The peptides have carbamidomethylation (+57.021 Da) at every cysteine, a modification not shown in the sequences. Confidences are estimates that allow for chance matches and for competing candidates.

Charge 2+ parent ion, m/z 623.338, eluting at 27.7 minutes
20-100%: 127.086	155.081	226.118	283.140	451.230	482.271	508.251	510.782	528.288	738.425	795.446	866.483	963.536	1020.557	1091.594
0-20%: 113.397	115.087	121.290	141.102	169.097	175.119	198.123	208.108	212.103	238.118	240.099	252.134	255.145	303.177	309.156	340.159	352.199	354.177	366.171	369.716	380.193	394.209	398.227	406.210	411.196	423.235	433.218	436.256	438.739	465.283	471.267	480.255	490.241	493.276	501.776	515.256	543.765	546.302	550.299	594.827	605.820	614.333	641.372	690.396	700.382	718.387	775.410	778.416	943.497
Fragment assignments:
175.119 → y1
303.177 → y3
471.267 → y5
528.288 → y6
641.372 → y7
738.425 → y8
369.716 → y8++
795.446 → y9
398.227 → y9++
866.483 → y10
963.536 → y11
482.271 → y11++
1020.557 → y12
510.782 → y12++
1091.594 → y13
546.302 → y13++
594.827 → y14++
155.081 → b2
226.118 → b3
283.140 → b4
380.193 → b5
451.230 → b6
508.251 → b7
718.387 → b9
775.410 → b10
943.497 → b12
778.416 → y9-NH3
208.108 → b3-H2O
433.218 → b6-H2O
490.241 → b7-H2O
700.382 → b9-H2O
127.086 → a2
198.123 → a3
255.145 → a4
352.199 → a5
423.235 → a6
480.255 → a7
690.396 → a9
614.333 → precursor-H2O++
141.102 → int(PA-CO)
169.097 → int(PA)
394.209 → int(PAGPA)
436.256 → int(PAGPI)
493.276 → int(PAGPIG)
Candidate: GPAGPAGPIGPAGAR, 99%
Elemental formula: C54H88N18O16 | Theoretical neutral mass: 1244.6626 Da | Explained intensity: 93% | Bonds covered: 12 of 14 | Source protein: Collagen alpha-1(I) chain (Col1a1, P02454) | Protein's organism: Rattus norvegicus | Peptide ends: one end was not made by the enzyme | Stretches of unproven order: P11-A12, G13-A14

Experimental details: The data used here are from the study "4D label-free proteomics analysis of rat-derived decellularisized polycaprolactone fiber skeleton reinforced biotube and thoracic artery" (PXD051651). The material is from Rattus norvegicus. Experimental condition: material: decellularized polycaprolactone fiber reinforced biotube. enzyme=trypsin. Fragmentation by HCD; spectra measured on Orbitrap Fusion.